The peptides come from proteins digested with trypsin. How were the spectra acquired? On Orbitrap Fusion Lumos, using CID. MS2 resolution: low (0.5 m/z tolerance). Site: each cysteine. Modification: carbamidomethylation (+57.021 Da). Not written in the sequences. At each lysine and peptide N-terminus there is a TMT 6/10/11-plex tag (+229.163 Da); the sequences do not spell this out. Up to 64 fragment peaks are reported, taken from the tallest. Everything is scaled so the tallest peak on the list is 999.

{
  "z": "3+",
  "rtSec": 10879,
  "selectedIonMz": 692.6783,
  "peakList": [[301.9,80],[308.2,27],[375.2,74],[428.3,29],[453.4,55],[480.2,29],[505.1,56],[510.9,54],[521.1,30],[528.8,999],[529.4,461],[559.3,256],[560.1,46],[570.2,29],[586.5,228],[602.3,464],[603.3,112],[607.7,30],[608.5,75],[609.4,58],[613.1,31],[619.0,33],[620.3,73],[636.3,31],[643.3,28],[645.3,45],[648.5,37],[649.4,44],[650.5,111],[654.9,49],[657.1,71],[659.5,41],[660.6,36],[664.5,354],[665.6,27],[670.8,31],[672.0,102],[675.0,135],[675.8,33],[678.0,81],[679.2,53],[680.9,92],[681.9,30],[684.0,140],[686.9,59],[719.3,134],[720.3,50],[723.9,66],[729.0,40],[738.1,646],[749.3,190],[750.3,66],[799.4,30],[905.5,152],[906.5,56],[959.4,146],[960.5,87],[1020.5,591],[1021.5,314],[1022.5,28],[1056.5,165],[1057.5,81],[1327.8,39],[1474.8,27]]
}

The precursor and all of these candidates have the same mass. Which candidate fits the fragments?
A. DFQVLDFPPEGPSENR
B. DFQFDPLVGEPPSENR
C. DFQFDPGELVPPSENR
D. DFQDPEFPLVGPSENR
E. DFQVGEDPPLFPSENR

DFQVGEDPPLFPSENR, candidate E.

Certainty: firm
Annotated peaks: 375.2 -> y_6^2, 480.2 -> y_8^2, 505.1 -> y_4, 528.8 -> y_9^2, 559.3 -> b_8^2, 586.5 -> y_10^2, 602.3 -> y_5, 607.7 -> b_9^2, 620.3 -> b_3, 650.5 -> y_11^2, 664.5 -> b_10^2, 719.3 -> b_4, 720.3 -> b_4+i, 738.1 -> b_11^2, 749.3 -> y_6, 750.3 -> y_6+i, 905.5 -> b_6, 906.5 -> b_6+i, 959.4 -> y_8, 960.5 -> y_8+i, 1020.5 -> b_7, 1021.5 -> b_7+i, 1056.5 -> y_9, 1057.5 -> y_9+i, 1327.8 -> b_10, 1474.8 -> b_11